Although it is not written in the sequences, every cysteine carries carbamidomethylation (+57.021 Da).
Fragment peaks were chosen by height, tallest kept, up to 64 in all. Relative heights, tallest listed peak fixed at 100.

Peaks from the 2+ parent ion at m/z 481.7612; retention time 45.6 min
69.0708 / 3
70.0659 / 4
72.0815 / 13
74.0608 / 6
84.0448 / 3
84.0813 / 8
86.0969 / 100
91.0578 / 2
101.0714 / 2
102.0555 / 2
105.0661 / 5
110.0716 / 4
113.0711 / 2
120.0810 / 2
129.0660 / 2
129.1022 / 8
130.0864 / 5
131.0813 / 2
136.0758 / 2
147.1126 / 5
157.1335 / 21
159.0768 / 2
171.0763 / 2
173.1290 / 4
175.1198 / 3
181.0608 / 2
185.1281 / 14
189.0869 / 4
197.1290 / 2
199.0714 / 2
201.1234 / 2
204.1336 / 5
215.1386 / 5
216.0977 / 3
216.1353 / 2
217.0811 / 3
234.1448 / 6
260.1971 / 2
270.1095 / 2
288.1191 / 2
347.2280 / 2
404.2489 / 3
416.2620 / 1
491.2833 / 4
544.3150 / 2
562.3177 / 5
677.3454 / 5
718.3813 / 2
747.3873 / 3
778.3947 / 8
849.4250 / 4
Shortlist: {"IATDASGLSK": "near certain"}
Mods: none
Molecular formula: C40H71N11O16
Error: -0.2 ppm
Measured neutral mass: 961.508 Da
Order not shown by the fragments: none
Identified fragments: 86.0969 -> Imm-L/I, 157.1335 -> a(2), 185.1281 -> b(2), 84.0813 -> Imm-K-NH3, 778.3947 -> y(8), 129.1022 -> y(1)-H2O, 74.0608 -> Imm-T, 234.1448 -> y(2), 562.3177 -> y(6), 147.1126 -> y(1), 130.0864 -> y(1)-NH3, 677.3454 -> y(7), 189.0869 -> int. TD-CO, 491.2833 -> y(5), 173.1290 -> int. LS-CO, 849.4250 -> y(9), 217.0811 -> int. TD, 216.0977 -> int. ASG, 404.2489 -> y(4), 216.1353 -> y(2)-H2O, 201.1234 -> int. LS, 288.1191 -> int. ATD, 347.2280 -> y(3), 159.0768 -> int. AS, 131.0813 -> int. AS-CO, 199.0714 -> int. TD-H2O, 270.1095 -> int. ATD-H2O

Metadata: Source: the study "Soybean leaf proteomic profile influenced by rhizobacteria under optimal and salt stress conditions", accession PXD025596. Sampled organism(s): Glycine max. The sample: material: leaf; setting: growth chamber, vermiculite; time: 28 days after planting. Peptides were produced with trypsin as the protease. Instrument: Q Exactive HF.